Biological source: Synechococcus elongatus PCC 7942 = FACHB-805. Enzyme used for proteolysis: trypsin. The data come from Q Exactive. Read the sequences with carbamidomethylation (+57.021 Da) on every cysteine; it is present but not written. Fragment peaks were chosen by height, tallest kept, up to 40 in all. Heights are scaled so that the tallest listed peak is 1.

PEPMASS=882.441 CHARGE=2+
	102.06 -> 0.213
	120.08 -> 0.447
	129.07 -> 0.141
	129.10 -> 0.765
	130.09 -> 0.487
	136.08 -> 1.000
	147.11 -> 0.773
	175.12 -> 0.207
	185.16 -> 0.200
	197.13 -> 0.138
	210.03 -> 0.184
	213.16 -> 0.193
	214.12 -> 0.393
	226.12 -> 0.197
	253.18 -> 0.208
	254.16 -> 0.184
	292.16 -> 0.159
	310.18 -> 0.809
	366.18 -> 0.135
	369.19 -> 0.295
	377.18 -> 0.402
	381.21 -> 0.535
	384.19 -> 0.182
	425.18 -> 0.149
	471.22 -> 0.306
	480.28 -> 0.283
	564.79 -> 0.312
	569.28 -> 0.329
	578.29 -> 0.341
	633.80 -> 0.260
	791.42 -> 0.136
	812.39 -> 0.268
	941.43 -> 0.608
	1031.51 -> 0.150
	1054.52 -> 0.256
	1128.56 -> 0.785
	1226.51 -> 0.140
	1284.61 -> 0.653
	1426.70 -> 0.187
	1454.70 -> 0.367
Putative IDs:
1. RPDEVTNELTEVAYK (0.99)
Share of listed intensity explained: 65%
Bond coverage: 10 of 14
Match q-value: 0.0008
Observed mass: 1762.867 Da
Order not fixed by the main ion series: R1-P2, E4-N7
Identified fragments:
  102.06 E immonium
  129.10 y1-H2O
  130.09 y1-NH3
  136.08 Y immonium
  147.11 y1
  254.16 b2
  292.16 y2-H2O
  310.18 y2
  369.19 b3
  381.21 y3
  471.22 b8²⁺
  480.28 y4
  569.28 b10-H2O²⁺
  578.29 b10²⁺
  633.80 b11-H2O²⁺
  812.39 b7
  941.43 b8
  1054.52 b9
  1284.61 b11
  1454.70 b13